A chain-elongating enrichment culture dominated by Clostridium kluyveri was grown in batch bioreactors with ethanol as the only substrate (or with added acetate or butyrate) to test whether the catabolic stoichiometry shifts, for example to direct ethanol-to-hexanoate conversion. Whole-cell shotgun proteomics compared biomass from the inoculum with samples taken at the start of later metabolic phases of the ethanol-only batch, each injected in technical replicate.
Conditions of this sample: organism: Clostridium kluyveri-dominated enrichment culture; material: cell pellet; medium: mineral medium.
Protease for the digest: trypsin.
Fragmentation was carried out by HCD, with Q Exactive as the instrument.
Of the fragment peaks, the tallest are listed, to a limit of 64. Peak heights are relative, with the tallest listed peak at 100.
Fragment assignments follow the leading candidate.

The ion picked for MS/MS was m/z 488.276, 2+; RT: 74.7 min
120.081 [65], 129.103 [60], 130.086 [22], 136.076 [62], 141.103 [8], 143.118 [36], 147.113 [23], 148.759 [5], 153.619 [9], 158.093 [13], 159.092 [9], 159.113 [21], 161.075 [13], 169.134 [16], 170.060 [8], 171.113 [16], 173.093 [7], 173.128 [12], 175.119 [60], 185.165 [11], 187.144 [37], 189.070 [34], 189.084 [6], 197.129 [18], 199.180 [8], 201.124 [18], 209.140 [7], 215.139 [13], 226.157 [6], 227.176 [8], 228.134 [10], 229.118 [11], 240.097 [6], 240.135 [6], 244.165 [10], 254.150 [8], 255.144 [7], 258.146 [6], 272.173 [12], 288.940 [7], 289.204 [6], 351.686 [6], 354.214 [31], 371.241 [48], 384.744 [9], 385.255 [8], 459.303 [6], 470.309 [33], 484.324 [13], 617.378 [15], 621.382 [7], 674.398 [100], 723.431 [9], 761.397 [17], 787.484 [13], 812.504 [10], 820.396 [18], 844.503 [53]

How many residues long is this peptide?
Length: 9 residues.

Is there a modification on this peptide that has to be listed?
No, none.

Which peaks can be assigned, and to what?
175.119 is y1; 371.241 is y3; 470.309 is y4; 617.378 is y5; 674.398 is y6; 787.484 is y7; 844.503 is y8; 189.070 is b2; 158.093 is y1-NH3; 354.214 is y3-NH3; 161.075 is a2; 143.118 is internal GL-CO; 169.134 is internal VP-CO; 171.113 is internal GL; 197.129 is internal VP; 228.134 is internal GLG; 120.081 is imm(F)

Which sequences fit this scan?
MGLGFVPVR
Confidence: very high